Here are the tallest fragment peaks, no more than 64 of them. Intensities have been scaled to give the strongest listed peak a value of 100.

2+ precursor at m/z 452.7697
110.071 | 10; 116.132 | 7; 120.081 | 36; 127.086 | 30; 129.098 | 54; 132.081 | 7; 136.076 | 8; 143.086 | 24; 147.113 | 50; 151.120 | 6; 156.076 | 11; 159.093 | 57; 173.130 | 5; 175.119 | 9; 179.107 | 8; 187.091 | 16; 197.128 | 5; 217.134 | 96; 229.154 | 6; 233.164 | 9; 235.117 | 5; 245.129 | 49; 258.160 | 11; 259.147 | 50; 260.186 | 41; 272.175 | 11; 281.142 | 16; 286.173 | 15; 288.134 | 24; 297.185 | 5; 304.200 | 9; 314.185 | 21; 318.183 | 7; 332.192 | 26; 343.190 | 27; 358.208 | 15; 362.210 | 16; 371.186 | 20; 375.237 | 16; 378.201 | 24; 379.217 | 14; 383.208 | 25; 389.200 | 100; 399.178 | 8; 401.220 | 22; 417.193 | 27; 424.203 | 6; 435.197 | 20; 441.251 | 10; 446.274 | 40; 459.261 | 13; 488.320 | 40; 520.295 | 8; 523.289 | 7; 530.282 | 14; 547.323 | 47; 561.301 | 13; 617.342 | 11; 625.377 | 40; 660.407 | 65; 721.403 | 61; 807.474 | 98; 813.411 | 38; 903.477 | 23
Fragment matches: 147.113 is y1 +K, 446.274 is y3 +WL, 547.323 is y4 +T, 660.407 is y5 +I, 807.474 is y6 +F, 245.129 is b2 +PF, 358.208 is b3 +I, 459.261 is b4 +T, 441.251 is b4-H2O, 217.134 is a2, 362.210 is int FIT, 383.208 is int ITW-H2O, 401.220 is int ITW, 120.081 is Imm-F, 159.093 is Imm-W
Likeliest peptide: PFITWLK (confidence 0.98)
Intensity explained: 40% | Measured neutral mass: 903.525 Da | Residues the ladder does not order: W5-L6

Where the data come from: Digestion: trypsin.